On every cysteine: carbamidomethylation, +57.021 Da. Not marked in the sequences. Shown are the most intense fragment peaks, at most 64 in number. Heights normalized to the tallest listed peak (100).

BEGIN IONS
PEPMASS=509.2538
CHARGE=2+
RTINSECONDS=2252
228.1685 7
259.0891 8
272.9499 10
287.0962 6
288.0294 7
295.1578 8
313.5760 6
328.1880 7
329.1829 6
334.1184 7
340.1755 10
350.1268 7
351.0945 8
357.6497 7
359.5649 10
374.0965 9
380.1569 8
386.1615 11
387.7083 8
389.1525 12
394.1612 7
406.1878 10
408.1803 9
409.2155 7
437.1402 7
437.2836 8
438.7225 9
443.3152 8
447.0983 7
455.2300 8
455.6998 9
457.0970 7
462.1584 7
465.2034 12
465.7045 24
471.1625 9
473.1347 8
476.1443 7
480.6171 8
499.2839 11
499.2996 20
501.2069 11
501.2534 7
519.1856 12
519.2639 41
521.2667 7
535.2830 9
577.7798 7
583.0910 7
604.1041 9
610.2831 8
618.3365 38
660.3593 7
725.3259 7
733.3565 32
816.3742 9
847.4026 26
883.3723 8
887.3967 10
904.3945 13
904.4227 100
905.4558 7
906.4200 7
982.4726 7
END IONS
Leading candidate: IGNDVLCAR (prob. 0.99)
PTMs: only the fixed ones
Molecular formula: C41H72N14O14S
Mass error: -14.0 ppm
Explained intensity: 39%
Cleavages seen: 6 of 8
Neutral mass: 1016.493 Da
Termini: one end was not made by the enzyme
Peak labels:
287.0962	internal GND
386.1615	internal GNDV
389.1525	y3-17
406.1878	y3
501.2534	y4-18
519.2639	y4
618.3365	y5
733.3565	y6
847.4026	y7
887.3967	y8-17
904.4227	y8

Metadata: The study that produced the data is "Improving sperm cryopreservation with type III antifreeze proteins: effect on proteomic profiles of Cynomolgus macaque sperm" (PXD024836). Recorded for this sample: organism: Macaca fascicularis; material: sperm. The protease here was trypsin. Instrument for these spectra: timsTOF Pro.